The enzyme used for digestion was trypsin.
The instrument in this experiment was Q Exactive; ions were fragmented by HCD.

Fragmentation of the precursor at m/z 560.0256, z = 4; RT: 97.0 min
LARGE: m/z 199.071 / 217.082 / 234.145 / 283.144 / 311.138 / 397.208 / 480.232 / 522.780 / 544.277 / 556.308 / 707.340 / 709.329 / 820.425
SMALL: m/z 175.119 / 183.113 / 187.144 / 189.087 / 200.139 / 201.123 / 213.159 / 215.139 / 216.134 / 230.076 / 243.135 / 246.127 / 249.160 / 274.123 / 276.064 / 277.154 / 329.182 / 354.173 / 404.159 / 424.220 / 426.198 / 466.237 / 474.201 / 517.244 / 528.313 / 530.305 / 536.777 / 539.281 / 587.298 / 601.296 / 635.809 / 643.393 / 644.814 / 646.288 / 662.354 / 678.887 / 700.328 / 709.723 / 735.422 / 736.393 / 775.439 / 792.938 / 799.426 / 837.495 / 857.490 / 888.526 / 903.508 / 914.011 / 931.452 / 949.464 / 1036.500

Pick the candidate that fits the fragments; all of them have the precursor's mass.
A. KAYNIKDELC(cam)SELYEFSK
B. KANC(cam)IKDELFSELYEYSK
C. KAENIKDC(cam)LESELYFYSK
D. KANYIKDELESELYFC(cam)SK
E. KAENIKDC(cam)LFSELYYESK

C, sequence KAENIKDC(cam)LESELYFYSK. In terms of matched b and y ions, the counts are 2 for A, 7 for B, 17 for C, 3 for D and 8 for E.

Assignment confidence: 99%
Interpreted peaks: b2-NH3 at 183.113, internal ES-CO at 189.087, internal ES-H2O at 199.071, b2 at 200.139, internal LE-CO at 215.139, y2-H2O at 216.134, internal ES at 217.082, y2 at 234.145, internal LE at 243.135, internal C(cam)L-CO at 246.127, internal LY-CO at 249.160, internal C(cam)L at 274.123, internal DC(cam) at 276.064, internal LY at 277.154, internal YF-CO at 283.144, internal YF at 311.138, b3 at 329.182, y5²⁺ at 354.173, y3 at 397.208, internal KDC(cam) at 404.159, internal LYF at 424.220, b4-NH3 at 426.198, internal YFY at 474.201, b8²⁺ at 480.232, internal IKDC(cam) at 517.244, a5 at 528.313, b9²⁺ at 536.777, b5-NH3 at 539.281, y4 at 544.277, b5 at 556.308, b10²⁺ at 601.296, b11-H2O²⁺ at 635.809, b11²⁺ at 644.814, b12-H2O²⁺ at 700.328, y5 at 707.340, b12²⁺ at 709.329, b7 at 799.426, y6 at 820.425, y7-H2O at 931.452, y7 at 949.464, y8 at 1036.500